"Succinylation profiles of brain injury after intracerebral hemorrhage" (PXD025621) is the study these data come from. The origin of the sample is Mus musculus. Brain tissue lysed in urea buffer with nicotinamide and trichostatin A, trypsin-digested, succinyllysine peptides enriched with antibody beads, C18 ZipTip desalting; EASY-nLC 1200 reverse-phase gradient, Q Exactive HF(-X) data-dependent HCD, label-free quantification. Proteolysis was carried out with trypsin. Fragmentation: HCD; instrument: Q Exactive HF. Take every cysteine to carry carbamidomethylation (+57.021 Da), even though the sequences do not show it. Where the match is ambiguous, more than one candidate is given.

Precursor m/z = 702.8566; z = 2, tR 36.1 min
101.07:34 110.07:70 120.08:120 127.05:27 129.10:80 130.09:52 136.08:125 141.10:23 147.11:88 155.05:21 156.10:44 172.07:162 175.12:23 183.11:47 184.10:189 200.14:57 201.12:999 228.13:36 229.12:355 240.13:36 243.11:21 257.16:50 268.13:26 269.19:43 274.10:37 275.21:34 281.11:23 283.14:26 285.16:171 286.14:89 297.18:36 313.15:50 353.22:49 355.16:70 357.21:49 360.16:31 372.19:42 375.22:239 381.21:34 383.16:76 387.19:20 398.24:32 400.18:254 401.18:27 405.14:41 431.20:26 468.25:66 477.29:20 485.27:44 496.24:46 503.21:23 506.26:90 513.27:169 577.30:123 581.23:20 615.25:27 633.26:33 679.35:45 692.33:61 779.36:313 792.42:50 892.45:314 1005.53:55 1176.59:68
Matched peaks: 147.11 y1+ +K, 375.22 y2+ +K[+100.0160], 506.26 y3+ +M, 577.30 y4+ +A, 692.33 y5+ +D, 779.36 y6+ +S, 892.45 y7+ +I, 1005.53 y8+ +I, 1176.59 y10+ +GN, 229.12 b2+ +DI, 286.14 b3+ +G, 400.18 b4+ +N, 513.27 b5+ +I, 129.10 y1-H2O+, 130.09 y1-NH3+, 357.21 y2-H2O+, 268.13 b3-H2O+, 383.16 b4-NH3+, 496.24 b5-NH3+, 201.12 a2+, 372.19 a4+, 172.07 int(GN), 200.14 int(NI-CO), 228.13 int(NI), 274.10 int(SDA), 285.16 int(IGN), 360.16 int(MK[+100.0160]), 387.19 int(ISDA), 398.24 int(IGNI), 405.14 int(SDAM), 431.20 int(AMK[+100.0160])
Peptide call: DIGNIISDAMK[+100.0160]K, 99%
Molecular formula: C59H101N15O22S; Error: +1.4 ppm; Intensity explained: 73%; Source protein: 60 kDa heat shock protein, mitochondrial (Hspd1, P63038); Residues: 181-192; Organism: Mus musculus